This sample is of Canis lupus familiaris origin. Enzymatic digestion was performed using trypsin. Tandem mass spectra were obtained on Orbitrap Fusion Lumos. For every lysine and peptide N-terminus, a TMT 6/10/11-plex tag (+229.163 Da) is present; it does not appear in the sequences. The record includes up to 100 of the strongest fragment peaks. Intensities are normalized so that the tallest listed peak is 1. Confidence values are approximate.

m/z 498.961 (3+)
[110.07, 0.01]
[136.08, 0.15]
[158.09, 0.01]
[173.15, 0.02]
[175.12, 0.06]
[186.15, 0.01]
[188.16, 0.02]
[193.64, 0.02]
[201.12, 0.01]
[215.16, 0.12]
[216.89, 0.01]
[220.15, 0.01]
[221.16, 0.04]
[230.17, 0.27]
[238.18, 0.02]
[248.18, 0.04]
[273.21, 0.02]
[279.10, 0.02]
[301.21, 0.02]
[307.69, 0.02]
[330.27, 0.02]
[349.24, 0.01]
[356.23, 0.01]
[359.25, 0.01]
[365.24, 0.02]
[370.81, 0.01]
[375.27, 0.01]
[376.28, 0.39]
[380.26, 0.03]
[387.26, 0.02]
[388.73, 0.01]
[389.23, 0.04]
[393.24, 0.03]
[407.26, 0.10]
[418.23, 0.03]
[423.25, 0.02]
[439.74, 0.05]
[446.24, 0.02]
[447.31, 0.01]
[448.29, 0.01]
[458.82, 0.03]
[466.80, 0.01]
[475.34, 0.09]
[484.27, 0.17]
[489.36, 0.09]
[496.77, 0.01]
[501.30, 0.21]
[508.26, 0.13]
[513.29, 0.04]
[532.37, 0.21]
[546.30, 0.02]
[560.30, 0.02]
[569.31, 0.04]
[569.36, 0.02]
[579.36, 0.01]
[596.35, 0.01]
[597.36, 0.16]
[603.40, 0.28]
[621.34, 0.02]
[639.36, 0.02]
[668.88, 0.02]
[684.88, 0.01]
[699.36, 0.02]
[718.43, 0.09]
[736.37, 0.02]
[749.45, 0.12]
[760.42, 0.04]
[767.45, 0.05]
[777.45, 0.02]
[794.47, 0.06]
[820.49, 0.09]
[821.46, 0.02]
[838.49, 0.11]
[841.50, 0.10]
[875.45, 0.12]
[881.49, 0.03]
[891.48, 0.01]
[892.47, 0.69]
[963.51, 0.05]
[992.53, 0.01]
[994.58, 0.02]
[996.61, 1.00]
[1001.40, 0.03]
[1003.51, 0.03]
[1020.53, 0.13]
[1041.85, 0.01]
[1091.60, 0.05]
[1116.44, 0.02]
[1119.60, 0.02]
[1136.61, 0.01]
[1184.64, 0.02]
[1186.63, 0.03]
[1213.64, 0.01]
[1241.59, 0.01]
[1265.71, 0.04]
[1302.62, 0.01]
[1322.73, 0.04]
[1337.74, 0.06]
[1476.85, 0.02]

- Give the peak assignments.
  imm(Y) at 136.08, b1 2+ at 193.64, whole tag at 230.17, y2 2+ at 238.18, int. YD at 279.10, b3 2+ at 307.69, y1-NH3 at 359.25, y1 at 376.28, b4 2+ at 389.23, y2 at 475.34, b2-NH3 at 484.27, b2 at 501.30, y3 at 532.37, y8-H2O 2+ at 546.30, b8 2+ at 560.30, b3-NH3 at 597.36, y4 at 603.40, y5 at 718.43, a4 at 749.45, b4-NH3 at 760.42, b4 at 777.45, b5-NH3 at 875.45, y6 at 881.49, b5 at 892.47, b6 at 963.51, a7 at 992.53, y7 at 994.58, b7-NH3 at 1003.51, b7 at 1020.53, y8-H2O at 1091.60, b8 at 1119.60

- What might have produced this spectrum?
  RDLYDAGVK - near certain, 99%

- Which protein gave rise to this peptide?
  Annexin A2 (ANXA2, Q6TEQ7), residues 196 to 204 (other genes whose proteins hold it: 2).

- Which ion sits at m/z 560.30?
  It is b8 2+ at m/z 560.30: the first 8 residues (RDLYDAGV), charge 2+.